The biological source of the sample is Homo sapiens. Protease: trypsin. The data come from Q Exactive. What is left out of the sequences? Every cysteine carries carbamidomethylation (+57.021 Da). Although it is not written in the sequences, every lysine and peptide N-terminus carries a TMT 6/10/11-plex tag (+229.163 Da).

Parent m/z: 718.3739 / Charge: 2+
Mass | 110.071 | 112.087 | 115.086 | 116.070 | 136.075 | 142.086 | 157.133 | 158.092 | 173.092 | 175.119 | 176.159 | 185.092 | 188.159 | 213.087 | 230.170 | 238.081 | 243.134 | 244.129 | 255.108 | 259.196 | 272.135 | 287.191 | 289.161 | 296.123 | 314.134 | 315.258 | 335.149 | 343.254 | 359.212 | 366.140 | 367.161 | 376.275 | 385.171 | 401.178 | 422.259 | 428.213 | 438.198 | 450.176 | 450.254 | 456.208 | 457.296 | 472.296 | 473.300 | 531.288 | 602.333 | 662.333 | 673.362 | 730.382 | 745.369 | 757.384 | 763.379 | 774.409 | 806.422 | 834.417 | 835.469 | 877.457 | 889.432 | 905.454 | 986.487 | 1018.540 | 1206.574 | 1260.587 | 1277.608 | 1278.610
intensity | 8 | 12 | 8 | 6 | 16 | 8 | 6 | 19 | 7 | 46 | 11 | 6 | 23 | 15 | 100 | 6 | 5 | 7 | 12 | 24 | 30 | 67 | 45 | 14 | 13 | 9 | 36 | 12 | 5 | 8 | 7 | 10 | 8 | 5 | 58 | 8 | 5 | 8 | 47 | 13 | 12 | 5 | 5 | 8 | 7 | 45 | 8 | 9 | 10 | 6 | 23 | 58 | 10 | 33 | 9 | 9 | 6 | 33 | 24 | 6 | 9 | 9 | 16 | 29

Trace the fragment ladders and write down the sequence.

At charge 2+, a precursor m/z of 718.3739 gives a neutral mass of 1434.733 Da.

y series, C-terminal residue first, counted from water plus a proton (19.018):
y1 175.119: +156.101 = R
y2 289.161: +114.042 = N
y4 531.288: +242.127 = a gap that fits E + L/I (order open)
y6 673.362: +142.074 = possibly A + A
y7 774.409: +101.047 = T
y8 889.432: +115.023 = D
y9 986.487: +97.055 = P
Interval from the last y ion to the full peptide (MH+): 449.25 = a gap that fits G + Y, after taking off the terminal +229.16 (order open)

With a proton (1.007) as the starting point, the b ladder from the N-terminus reads:
b1 287.191: +286.184 = G with the terminal +229.16
b2 450.254: +163.063 = Y
b4 662.333: +212.079 = a gap that fits D + P (order open)
b5 763.379: +101.046 = T
b6 834.417: +71.038 = A
b7 905.454: +71.037 = A
b8 1018.540: +113.086 = L/I
Mass difference, last b ion to MH+ minus H2O: 399.19 = a stretch of undetermined residues

Joining the ladders at b 1018.540 and y 289.161: 129.05 = E

The peptide assignment is GYPDTAALENR, for which the calculated mass is 1434.731 Da. Caveat: nothing in these steps tells L from I.

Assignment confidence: very high, 99%
Ions assigned: y1 at 175.119; y2 at 289.161; y4 at 531.288; y6 at 673.362; y7 at 774.409; y8 at 889.432; y9 at 986.487; b1 at 287.191; b2 at 450.254; b4 at 662.333; b5 at 763.379; b6 at 834.417; b7 at 905.454; b8 at 1018.540; y1-NH3 at 158.092; y2-NH3 at 272.135; y3-NH3 at 401.178; y7-NH3 at 757.384; b5-H2O at 745.369; a1 at 259.196; a2 at 422.259; a6 at 806.422; a7 at 877.457; internal TA at 173.092; internal PD-CO at 185.092; internal PD at 213.087; internal LE at 243.134; internal TAA at 244.129; internal PDT-H2O at 296.123; internal PDT at 314.134; internal PDTA at 385.171; internal ALEN at 428.213; internal PDTAA at 456.208; R-NH3 immonium at 112.087; Y immonium at 136.075; cleaved tag at 230.170